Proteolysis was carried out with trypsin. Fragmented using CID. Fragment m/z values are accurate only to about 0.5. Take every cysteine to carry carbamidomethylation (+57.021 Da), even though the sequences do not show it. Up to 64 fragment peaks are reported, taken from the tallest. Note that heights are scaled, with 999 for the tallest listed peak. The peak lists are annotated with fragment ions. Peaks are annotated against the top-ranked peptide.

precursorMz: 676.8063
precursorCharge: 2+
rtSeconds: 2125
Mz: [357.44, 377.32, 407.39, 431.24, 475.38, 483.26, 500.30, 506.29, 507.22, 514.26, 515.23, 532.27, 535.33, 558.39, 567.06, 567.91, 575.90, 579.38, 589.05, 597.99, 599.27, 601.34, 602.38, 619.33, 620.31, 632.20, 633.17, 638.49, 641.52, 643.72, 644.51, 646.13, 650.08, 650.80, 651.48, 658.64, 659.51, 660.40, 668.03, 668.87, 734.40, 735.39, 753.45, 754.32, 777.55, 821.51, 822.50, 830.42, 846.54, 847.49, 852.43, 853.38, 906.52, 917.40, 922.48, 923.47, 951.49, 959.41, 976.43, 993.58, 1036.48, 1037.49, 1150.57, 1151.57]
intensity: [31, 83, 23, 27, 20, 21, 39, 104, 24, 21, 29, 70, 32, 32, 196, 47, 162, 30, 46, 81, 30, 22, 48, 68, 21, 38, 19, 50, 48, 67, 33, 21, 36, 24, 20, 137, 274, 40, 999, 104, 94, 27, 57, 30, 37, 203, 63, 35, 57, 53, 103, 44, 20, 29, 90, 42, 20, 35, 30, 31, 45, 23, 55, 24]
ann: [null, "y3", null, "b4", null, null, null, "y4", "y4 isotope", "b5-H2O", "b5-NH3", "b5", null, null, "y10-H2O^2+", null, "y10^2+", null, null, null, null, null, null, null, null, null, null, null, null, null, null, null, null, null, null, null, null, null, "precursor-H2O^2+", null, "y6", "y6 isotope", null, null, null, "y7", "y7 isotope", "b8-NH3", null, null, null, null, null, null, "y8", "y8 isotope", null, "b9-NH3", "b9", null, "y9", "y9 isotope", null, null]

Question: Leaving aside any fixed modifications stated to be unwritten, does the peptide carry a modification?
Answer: None.

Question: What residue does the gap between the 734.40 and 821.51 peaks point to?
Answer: They sit 87.11 apart, and that matches serine (S) (residue mass 87.03).

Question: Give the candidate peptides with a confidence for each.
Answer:
#1 AMNNTSDLETTR [0.99]

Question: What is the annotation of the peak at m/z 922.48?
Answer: Assignment for m/z 922.48: y8, i.e. the last 8 residues (TSDLETTR), charge 1+.

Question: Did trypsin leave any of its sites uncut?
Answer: It has none.